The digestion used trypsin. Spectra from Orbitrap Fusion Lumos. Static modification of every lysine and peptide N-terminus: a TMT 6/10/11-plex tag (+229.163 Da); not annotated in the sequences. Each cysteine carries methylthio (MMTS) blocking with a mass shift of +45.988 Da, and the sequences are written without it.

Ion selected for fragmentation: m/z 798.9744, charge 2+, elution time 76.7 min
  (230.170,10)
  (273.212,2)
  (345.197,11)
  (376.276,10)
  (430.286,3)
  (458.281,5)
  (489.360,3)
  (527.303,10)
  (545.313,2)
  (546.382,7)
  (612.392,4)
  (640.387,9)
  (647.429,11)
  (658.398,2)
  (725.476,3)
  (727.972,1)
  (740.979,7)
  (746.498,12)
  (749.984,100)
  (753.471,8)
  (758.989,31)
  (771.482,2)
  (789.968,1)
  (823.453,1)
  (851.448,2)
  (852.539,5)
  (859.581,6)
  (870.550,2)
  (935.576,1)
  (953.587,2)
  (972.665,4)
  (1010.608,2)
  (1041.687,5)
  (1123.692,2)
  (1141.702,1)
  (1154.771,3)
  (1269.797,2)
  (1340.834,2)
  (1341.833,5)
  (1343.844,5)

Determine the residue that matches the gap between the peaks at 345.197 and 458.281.
The gap is 113.084, which matches leucine or isoleucine (L/I), residue mass 113.084.

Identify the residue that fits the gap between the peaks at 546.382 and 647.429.
Measured gap 101.047 versus residue mass 101.048: a match to threonine (T).

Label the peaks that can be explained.
376.276 y_1 +K; 489.360 y_2 +L; 546.382 y_3 +G; 647.429 y_4 +T; 746.498 y_5 +V; 859.581 y_6 +I; 972.665 y_7 +L; 345.197 b_1 +D; 458.281 b_2 +L; 851.448 b_5 +S(ph)LI; 1041.687 y_8-H3PO4; 1154.771 y_9-H3PO4; 527.303 b_3-H3PO4; 640.387 b_4-H3PO4; 753.471 b_5-H3PO4; 852.539 b_6-H3PO4; 953.587 b_7-H3PO4; 1010.608 b_8-H3PO4; 1123.692 b_9-H3PO4; 823.453 a_5; 749.984 p-H3PO4²⁺; 789.968 p-H2O²⁺; 230.170 tag ion

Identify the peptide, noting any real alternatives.
DLS(ph)LIVTGLK
Estimated probability: 99%
Also possible: -

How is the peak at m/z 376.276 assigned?
The annotation at m/z 376.276 is y_1, which stands for the last residue (K), charge 1+.

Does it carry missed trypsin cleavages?
Missed cleavages: none.

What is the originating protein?
Titin (Ttn, A2ASS6), residues 20644 to 20653.